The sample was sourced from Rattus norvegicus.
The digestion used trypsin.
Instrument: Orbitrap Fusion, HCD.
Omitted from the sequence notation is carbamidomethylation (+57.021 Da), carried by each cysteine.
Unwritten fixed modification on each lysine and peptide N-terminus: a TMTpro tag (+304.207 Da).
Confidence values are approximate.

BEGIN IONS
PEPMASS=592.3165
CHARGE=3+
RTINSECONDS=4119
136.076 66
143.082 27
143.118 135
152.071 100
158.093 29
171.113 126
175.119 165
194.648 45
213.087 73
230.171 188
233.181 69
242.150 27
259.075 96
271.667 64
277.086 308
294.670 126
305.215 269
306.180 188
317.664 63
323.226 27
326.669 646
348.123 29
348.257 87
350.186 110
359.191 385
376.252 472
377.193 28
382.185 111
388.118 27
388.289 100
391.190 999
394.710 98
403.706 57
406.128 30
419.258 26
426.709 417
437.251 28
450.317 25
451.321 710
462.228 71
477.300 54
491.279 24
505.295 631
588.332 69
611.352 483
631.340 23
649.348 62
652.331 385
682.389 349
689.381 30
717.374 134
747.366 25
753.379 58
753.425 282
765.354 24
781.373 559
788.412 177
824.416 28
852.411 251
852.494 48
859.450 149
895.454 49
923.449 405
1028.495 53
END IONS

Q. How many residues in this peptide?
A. Peptide length = 11 residues.

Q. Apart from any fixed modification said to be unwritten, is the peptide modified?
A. The answer is yes: oxidation on M3.

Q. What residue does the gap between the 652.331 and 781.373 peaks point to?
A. The peaks are 129.042 apart, matching glutamate (E) with residue mass 129.043.

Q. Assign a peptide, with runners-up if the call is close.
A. AEM[+15.9949]EAAVAACK - high

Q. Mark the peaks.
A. 451.321 = y1, 505.295 = b2, 781.373 = b4, 611.352 = y2, 376.252 = b1, 923.449 = b6, 652.331 = b3, 682.389 = y3, 277.086 = int. EM[+15.9949], 753.425 = y4, 305.215 = whole tag, 852.411 = b5, 306.180 = y2++, 788.412 = b5-CH4SO, 859.450 = b6-CH4SO, 143.118 = int. AV-CO, 717.374 = b4-CH4SO, 171.113 = int. AV, 259.075 = int. EM[+15.9949]-H2O, 348.257 = a1, 588.332 = b3-CH4SO, 753.379 = a4, 477.300 = a2, 895.454 = a6, 852.494 = y5, 406.128 = int. EM[+15.9949]E, 348.123 = int. M[+15.9949]EA, 824.416 = a5, 242.150 = int. AAV, 388.118 = int. EM[+15.9949]E-H2O, 143.082 = int. AA

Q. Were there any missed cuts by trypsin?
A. None.

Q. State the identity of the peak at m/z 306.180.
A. m/z 306.180: y2++, the last 2 residues (CK), charge 2+.